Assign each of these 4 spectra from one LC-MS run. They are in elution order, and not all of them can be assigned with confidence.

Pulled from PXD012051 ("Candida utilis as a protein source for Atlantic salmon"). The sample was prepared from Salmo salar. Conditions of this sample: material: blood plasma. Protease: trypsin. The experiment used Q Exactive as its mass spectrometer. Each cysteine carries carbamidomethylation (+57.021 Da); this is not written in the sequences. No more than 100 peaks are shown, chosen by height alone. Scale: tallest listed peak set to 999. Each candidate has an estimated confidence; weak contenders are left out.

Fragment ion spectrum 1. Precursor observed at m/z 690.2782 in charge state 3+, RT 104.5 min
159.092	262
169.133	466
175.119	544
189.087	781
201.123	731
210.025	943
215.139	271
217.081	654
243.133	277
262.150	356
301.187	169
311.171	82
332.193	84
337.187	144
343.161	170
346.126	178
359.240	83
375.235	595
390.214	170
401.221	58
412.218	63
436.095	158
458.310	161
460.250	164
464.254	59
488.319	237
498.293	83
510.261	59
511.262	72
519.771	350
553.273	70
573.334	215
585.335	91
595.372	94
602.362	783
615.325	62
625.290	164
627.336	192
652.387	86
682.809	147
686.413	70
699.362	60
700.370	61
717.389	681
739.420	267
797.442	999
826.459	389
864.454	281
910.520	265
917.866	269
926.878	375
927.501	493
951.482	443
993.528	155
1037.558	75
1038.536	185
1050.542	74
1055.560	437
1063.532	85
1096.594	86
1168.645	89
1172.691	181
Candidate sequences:
#1 SEEEDDDFESFDNIISR and a sodium ion in place of a proton (+21.982 Da), position not fixed by the fragments 90%
Labelled peaks: 175.119 (y1) | 262.150 (y2) | 375.235 (y3) | 488.319 (y4) | 602.362 (y5) | 717.389 (y6) | 864.454 (y7) | 951.482 (y8) | 625.290 (y10++) | 682.809 (y11++) | 926.878 (y15++) | 217.081 (b2) | 346.126 (b3) | 585.335 (y5-NH3) | 700.370 (y6-NH3) | 917.866 (y15-H2O++) | 189.087 (a2) | 201.123 (IS internal) | 343.161 (DNI internal)

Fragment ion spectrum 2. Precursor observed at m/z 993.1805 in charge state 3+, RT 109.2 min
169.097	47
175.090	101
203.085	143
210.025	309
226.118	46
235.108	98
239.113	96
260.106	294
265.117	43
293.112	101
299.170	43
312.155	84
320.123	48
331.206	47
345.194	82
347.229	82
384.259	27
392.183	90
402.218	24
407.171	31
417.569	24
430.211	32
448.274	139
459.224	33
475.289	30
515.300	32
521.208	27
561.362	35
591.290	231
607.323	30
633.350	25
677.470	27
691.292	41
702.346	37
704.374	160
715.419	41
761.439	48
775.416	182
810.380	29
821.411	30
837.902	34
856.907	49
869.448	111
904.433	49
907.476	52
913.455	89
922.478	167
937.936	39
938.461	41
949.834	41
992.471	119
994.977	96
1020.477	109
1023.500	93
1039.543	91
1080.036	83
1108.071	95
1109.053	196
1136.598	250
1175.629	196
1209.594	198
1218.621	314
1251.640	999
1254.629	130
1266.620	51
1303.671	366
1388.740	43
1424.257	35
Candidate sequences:
#1 MAGLGLYGHYVRPH(ox)VGTYLDEAITSIK 25%
#2 MAGLGLYGHYVRP(ox)HVGTYLDEAITSIK 10%
#3 another sequence or form 65%
Same sequence; the site is what is uncertain.
Labelled peaks under the best match: 347.229 (y3) | 448.274 (y4) | 561.362 (y5) | 761.439 (y7) | 1039.543 (y18++) | 1108.071 (y19++) | 1136.598 (y20++) | 203.085 (b2) | 260.106 (b3) | 430.211 (b5) | 913.455 (b17++) | 994.977 (b18++) | 1109.053 (b20++) | 821.411 (y15-H2O++) | 1209.594 (y21-NH3++) | 175.090 (a2) | 402.218 (a5) | 299.170 (AGLG internal) | 392.183 (YLD internal)

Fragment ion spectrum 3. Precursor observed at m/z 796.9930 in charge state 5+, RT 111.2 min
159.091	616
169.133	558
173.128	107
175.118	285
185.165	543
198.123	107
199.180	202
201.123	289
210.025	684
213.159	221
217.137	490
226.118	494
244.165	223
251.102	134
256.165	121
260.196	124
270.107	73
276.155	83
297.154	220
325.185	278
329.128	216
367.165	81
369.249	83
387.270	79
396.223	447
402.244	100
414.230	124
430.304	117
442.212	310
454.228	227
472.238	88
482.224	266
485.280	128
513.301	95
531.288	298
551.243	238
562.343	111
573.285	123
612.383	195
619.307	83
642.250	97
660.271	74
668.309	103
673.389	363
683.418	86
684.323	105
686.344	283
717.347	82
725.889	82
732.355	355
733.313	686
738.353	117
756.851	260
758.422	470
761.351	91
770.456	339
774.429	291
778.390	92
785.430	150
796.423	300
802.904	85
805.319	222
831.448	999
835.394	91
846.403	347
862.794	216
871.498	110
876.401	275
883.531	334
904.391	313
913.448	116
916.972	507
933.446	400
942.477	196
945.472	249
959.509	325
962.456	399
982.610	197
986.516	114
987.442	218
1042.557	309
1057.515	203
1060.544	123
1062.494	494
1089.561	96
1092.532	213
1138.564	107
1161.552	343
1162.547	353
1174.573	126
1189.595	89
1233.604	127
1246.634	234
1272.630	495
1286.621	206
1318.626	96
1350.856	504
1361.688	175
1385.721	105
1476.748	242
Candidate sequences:
#1 VLPACLPEKDYVVPPGTECYVTGWGETQGTGGEGLLK as its M+3 isotope 90%
Monoisotopic mass: 3976.9227 Da | Matched intensity: 27% | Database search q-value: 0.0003
Labelled peaks: 260.196 (y2) | 430.304 (y4) | 673.389 (y7) | 774.429 (y8) | 831.448 (y9) | 959.509 (y10) | 1060.544 (y11) | 1189.595 (y12) | 1246.634 (y13) | 213.159 (b2) | 1286.621 (b11) | 1385.721 (b12) | 942.477 (y10-NH3) | 1042.557 (y11-H2O) | 1062.494 (y20-H2O++) | 185.165 (a2) | 329.128 (PAC internal) | 442.212 (LPAC internal) | 482.224 (PPGTE internal) | 642.250 (PPGTEC internal) | 732.355 (PEKDYV internal) | 159.091 (W immonium)

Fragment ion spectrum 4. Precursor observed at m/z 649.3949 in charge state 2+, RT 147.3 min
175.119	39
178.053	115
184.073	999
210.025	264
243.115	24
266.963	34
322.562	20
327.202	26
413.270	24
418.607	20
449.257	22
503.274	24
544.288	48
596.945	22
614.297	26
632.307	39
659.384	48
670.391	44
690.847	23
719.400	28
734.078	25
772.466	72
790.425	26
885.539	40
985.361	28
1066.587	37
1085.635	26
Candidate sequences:
#1 VLAELLNSLGLR 90%
Monoisotopic mass: 1296.7765 Da | Matched intensity: 10% | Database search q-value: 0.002
Labelled peaks: 175.119 (y1) | 659.384 (y6) | 772.466 (y7) | 885.539 (y8) | 1085.635 (y10)